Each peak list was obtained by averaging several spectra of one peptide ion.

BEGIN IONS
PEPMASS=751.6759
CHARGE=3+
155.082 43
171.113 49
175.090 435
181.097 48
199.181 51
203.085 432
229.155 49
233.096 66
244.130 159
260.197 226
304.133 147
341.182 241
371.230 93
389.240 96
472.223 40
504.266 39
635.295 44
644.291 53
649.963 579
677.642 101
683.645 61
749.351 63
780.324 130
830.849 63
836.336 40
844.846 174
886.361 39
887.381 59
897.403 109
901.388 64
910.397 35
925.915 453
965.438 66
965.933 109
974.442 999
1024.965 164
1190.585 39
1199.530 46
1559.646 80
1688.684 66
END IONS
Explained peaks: 260.197 (y2), 389.240 (y3), 504.266 (y4), 749.351 (y6), 1190.585 (y10), 203.085 (b2), 304.133 (b3), 371.230 (y3-H2O), 175.090 (a2)
Best candidate: AMTPGCTVQACGLRDNMDELK (90%)
Modifications: none
Elemental formula: C90H153N27O32S4
Theoretical neutral mass: 2252.0058 Da
Share of listed intensity explained: 27%
Backbone bonds with an ion: 7 of 20
Source protein: Peroxiredoxin Bcp (bcp, P0AE52)
Species: Escherichia coli

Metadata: Organism: Escherichia coli. The spectra were recorded with HCD fragmentation.